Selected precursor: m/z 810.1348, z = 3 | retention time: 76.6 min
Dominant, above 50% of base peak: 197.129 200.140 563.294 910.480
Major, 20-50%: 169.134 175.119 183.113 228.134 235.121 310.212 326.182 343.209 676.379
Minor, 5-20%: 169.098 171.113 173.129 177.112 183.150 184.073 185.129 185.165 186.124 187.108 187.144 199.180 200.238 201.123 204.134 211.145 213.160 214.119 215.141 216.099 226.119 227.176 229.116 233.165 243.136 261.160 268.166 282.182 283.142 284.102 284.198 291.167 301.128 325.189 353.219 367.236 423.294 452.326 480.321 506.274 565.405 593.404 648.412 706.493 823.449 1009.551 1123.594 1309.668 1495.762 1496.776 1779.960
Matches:
- NIPVLLGLLSVWNVSFLGYPAR, probability 90%
Elemental formula: C117H182N28O28 | Monoisotopic mass: 2427.3678 Da | Precursor mass error: +6.1 ppm | Explained intensity: 80% | Order not fixed by the main ion series: N1-I2, V4-L9, S10-V11, P20-A21
Ion assignments:
a2: 200.140
y5: 563.294
int(PV): 197.129
y8: 910.480
y1: 175.119
int(IPV): 310.212
y3: 343.209
y3-NH3: 326.182
int(PV-CO): 169.134
int(LS-H2O): 183.113
b2: 228.134
y6: 676.379
int(LS): 201.123
y10: 1123.594
y7: 823.449
int(PVLLGL): 593.404
y11: 1309.668
int(PVLLG): 480.321
int(PA): 169.098
y9: 1009.551
int(WN): 301.128
y4: 506.274
int(NV-CO): 186.124
int(IP): 211.145
int(LLG): 284.198
int(IP-CO): 183.150
int(VL): 213.160
int(VL-CO): 185.165
int(IPVL): 423.294
int(LL): 227.176
int(LL-CO): 199.180
int(FL-CO): 233.165
int(NV): 214.119
int(LG): 171.113
y13 M+1: 1496.776
int(LS-CO): 173.129
y13: 1495.762
int(SV): 187.108
int(FL): 261.160
b3: 325.189

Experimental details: Proteins were proteolysed with trypsin. Tandem mass spectra were obtained by HCD.